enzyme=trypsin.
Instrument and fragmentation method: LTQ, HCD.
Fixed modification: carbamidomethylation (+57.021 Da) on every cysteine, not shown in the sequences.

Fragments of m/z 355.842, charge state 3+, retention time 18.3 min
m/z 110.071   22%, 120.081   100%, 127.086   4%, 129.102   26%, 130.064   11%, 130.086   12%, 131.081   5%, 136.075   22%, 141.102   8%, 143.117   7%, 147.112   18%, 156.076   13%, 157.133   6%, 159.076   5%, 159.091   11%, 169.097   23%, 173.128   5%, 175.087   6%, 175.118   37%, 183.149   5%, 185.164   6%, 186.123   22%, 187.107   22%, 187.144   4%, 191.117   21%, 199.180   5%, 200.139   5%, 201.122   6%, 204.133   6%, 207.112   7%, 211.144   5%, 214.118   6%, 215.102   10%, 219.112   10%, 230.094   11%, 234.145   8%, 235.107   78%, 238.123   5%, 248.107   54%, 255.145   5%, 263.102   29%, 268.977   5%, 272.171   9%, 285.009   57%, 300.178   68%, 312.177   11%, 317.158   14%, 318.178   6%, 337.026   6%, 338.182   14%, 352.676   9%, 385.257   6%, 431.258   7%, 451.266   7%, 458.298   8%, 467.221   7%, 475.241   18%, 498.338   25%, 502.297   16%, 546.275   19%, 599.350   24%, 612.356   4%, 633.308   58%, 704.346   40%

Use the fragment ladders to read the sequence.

The precursor's neutral mass is 1064.504 Da, given m/z 355.842 and charge 3+.

y ions, from the C-terminus, starting at water plus a proton (19.018):
y1 175.118: +156.100 = R
y2 312.177: +137.059 = H
y3 475.241: +163.064 = Y
y4 546.275: +71.034 = A
y5 633.308: +87.033 = S
y6 704.346: +71.038 = A
From the final y ion to the whole peptide (MH+): 361.17 = unidentified residues

These singly charged ions give only part of the sequence: <gap 361.17>ASAYHR.

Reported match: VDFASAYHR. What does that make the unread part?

361.17 = VDF (calculated 361.164)
Whole peptide: calculated 1064.504 Da, measured 1064.504.

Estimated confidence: near certain, 99%
Explained peaks: 120.081 (immonium F); 633.308 (y5); 704.346 (y6); 175.118 (y1); 136.075 (immonium Y); 110.071 (immonium H); 187.107 (a2); 546.275 (y4); 475.241 (y3); 317.158 (y5++); 312.177 (y2); 215.102 (b2); 352.676 (y6++); 238.123 (y3++)